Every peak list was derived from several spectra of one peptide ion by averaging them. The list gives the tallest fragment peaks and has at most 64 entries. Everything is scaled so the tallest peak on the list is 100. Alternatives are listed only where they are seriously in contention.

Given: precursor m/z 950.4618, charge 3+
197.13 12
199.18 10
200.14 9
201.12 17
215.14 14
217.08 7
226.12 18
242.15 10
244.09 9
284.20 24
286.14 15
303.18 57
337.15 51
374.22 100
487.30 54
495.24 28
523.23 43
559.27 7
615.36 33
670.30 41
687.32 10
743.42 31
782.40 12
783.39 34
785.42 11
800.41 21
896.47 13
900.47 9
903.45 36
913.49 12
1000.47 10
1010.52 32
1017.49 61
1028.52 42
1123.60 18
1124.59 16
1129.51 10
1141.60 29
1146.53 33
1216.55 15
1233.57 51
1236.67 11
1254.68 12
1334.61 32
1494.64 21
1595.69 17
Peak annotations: 303.18 is y2; 374.22 is y3; 487.30 is y4; 615.36 is y5; 743.42 is y6; 903.45 is y7; 1017.49 is y8; 1146.53 is y9; 1233.57 is y10; 1334.61 is y11; 1494.64 is y12; 1595.69 is y13; 226.12 is b2; 687.32 is b5; 800.41 is b6; 913.49 is b7; 1028.52 is b8; 1141.60 is b9; 1000.47 is y8-NH3; 1129.51 is y9-NH3; 1216.55 is y10-NH3; 337.15 is b3-NH3; 523.23 is b4-NH3; 670.30 is b5-NH3; 782.40 is b6-H2O; 783.39 is b6-NH3; 896.47 is b7-NH3; 1010.52 is b8-H2O; 1123.60 is b9-H2O; 1124.59 is b9-NH3; 197.13 is internal-LT-H2O; 215.14 is internal-LT; 217.08 is internal-SE; 242.15 is internal-QL; 244.09 is internal-EN; 559.27 is internal-PQWF
Call: QPQWFILDLLTC[+57.0215]TSENC[+57.0215]QQLAQR
Confidence in the match: confident
Bond coverage: 18 of 22 | Residues the ladder does not order: Q1-P2, Q3-F5, Q22-R23

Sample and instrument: Biological source: Escherichia coli. Frag. method: HCD.